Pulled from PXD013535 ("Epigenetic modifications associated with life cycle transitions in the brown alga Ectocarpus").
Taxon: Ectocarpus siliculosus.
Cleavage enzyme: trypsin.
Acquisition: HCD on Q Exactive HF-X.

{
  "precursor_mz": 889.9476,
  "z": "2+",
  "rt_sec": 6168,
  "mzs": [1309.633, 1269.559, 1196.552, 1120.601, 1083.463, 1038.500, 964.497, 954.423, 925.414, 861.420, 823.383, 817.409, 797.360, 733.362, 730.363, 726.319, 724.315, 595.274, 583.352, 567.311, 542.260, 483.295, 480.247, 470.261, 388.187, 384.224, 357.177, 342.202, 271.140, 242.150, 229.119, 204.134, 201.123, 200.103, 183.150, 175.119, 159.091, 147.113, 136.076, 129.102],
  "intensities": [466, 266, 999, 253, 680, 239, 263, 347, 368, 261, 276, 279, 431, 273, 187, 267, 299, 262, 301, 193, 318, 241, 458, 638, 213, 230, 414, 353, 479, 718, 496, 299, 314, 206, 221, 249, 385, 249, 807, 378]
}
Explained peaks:
147.113 → y1 +K
480.247 → y4 +GFE
595.274 → y5 +D
724.315 → y6 +E
823.383 → y7 +V
954.423 → y8 +M
1083.463 → y9 +E
1196.552 → y10 +I
1309.633 → y11 +I
229.119 → b2 +ID
342.202 → b3 +L
470.261 → b4 +Q
583.352 → b5 +I
129.102 → y1-H2O
201.123 → a2
242.150 → int(LQ)
357.177 → int(DLQ)
Match: IDLQIIEMVEDGFEK
ID confidence: 99%
Modifications: none | Matched intensity: 52% | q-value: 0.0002
Likely co-fragmented peptide: AAGAIVYVTEVDPIC[+57.0215]ALQAAM[+15.9949]EGFR, charge 3, m/z 890.11; its peaks: y1 175.119, b3 200.103, b4 271.140, b5 384.224, b6 483.295, y7 797.360, y8 925.414, y9 1038.500